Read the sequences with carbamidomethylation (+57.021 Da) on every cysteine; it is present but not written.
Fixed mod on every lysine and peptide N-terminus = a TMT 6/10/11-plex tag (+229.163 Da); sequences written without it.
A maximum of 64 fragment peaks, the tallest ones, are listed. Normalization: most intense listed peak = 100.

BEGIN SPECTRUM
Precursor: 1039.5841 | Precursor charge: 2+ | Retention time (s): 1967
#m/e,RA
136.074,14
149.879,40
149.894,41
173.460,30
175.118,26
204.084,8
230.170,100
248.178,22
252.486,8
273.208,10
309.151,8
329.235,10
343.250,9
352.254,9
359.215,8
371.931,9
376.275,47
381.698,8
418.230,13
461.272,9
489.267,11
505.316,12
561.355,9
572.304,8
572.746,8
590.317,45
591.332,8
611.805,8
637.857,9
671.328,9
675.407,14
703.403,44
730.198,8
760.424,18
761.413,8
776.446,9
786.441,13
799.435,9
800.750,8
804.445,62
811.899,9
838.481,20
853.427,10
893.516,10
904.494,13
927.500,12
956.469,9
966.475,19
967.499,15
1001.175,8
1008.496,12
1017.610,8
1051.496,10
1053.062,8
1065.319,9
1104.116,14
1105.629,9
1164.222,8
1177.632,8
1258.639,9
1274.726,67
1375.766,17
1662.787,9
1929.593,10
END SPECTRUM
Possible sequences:
1. GMATLTPPIEGYLEK 0.99
Elemental formula: C89[13C]8H158N18[15N]2O27S
Monoisotopic mass: 2077.1535 Da
Precursor mass error: +0.1 ppm
Explained intensity: 48%
Bond coverage: 8 of 14
Precursor neutral mass: 2077.154 Da
Order taken from the database: G1-M2, P7-E10, G11-L13
Marked peaks: imm Y 136.074 | intact tag 230.170 | y_1 376.275 | b_2 418.230 | a_3 461.272 | b_3 489.267 | y_2 505.316 | b_4-H2O 572.304 | b_4 590.317 | y_9²⁺ 637.857 | a_5 675.407 | b_5 703.403 | a_6 776.446 | b_6-H2O 786.441 | b_6 804.445 | y_5 838.481 | y_9 1274.726 | y_10 1375.766

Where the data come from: The analysed material came from Arabidopsis thaliana. Quantitative proteomics of Arabidopsis thaliana seedlings comparing the gr1 mutant with wild type. Samples were TMT 6-plex labelled, pooled and fractionated by high pH reverse-phase HPLC, so each run is one fraction of the mixed sample. The sample: material: seedling. Proteolysis was carried out with trypsin. Setup: Q Exactive, HCD.